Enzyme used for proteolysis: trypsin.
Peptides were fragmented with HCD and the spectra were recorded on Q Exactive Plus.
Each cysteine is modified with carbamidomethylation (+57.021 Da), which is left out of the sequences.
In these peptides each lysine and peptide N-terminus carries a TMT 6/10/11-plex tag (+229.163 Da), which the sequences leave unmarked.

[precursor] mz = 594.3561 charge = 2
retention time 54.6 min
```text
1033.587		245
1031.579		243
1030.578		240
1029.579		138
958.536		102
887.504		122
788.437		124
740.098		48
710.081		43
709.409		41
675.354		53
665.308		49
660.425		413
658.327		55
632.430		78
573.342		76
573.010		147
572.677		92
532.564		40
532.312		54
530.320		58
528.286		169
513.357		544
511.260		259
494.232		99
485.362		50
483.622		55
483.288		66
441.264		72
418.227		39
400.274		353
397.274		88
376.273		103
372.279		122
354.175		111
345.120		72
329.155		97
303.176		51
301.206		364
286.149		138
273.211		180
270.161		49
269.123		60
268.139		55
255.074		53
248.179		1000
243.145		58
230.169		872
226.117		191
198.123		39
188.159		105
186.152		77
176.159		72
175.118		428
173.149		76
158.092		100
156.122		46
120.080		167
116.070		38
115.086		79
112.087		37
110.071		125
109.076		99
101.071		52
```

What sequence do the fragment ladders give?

At charge 2+, a precursor m/z of 594.3561 gives a neutral mass of 1186.698 Da.

y series (read from the C-terminus; start 19.018, water plus a proton):
y1 175.118: +156.100 = R
y2 303.176: +128.058 = Q
y4 528.286: +225.110 = a gap that fits P + Q (order open)
y5 675.354: +147.068 = F
y6 788.437: +113.083 = L/I
y7 887.504: +99.067 = V
Intact peptide (MH+) less the final y ion: 300.20 = A with the terminal +229.16

b series from the N-terminal end, starting value H+ (1.007):
b1 301.206: +300.199 = A with the terminal +229.16
b2 400.274: +99.068 = V
b3 513.357: +113.083 = L/I
b4 660.425: +147.068 = F

The steps fix AVLF[gap 225.110]QR, where a mass stands for residues that they leave open. L = Leu or Ile.

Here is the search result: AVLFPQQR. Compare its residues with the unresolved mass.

The gap of 225.110 is PQ, calculated 225.111.
Its calculated mass is 1186.703 Da, and the precursor gives 1186.698.

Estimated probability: 0.99
Assignments: imm. Q = 101.071 | imm. R-NH3 = 112.087 | imm. F = 120.080 | y1-NH3+ = 158.092 | y1+ = 175.118 | cleaved tag = 230.169 | a1+ = 273.211 | y2-NH3+ = 286.149 | b1+ = 301.206 | y2+ = 303.176 | PQQ internal = 354.175 | a2+ = 372.279 | b2+ = 400.274 | a3+ = 485.362 | y4-NH3+ = 511.260 | b3+ = 513.357 | y4+ = 528.286 | a4+ = 632.430 | y5-NH3+ = 658.327 | b4+ = 660.425 | y5+ = 675.354 | y6+ = 788.437 | y7+ = 887.504